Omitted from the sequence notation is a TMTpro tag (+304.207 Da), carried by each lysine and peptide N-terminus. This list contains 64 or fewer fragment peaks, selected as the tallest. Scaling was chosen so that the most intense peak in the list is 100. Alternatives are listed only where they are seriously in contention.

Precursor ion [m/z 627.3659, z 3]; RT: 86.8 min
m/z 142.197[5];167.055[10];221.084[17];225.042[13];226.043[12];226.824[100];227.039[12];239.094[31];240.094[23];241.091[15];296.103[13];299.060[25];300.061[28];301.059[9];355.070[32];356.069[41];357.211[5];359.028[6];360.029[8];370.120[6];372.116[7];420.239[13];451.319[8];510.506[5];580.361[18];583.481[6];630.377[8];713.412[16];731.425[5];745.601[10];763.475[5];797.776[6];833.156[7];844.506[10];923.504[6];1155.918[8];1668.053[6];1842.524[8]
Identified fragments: 451.319 (y1 +K) | 580.361 (y2 +E) | 923.504 (y5 +DEV) | 420.239 (b1 +D) | 630.377 (b3 +PL) | 731.425 (b4 +T) | 844.506 (b5 +L) | 713.412 (b4-H2O)
Candidates, best first:
#1 DPLTLIDEVEK - 0.90
Formula: C72[13C]14H144N14[15N]4O27
Precursor mass error: -2.2 ppm
Bonds covered: 7 of 10
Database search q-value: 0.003
From protein: Peptide chain release factor 3 (prfC, Q6ML87)
Position in protein: 151-161
Residues the ladder does not order: P2-L3, D7-V9

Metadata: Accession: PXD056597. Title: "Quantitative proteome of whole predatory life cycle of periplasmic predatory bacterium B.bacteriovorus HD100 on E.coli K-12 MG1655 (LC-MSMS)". The biological material was derived from Bdellovibrio bacteriovorus HD100. Sample details: strain: HD100 and K-12 MG1655; material: cell pellet; genotype: wild type; medium: Ca/HEPES buffer. The peptides result from digestion with trypsin. Measurements were performed with Orbitrap Fusion Lumos as the instrument.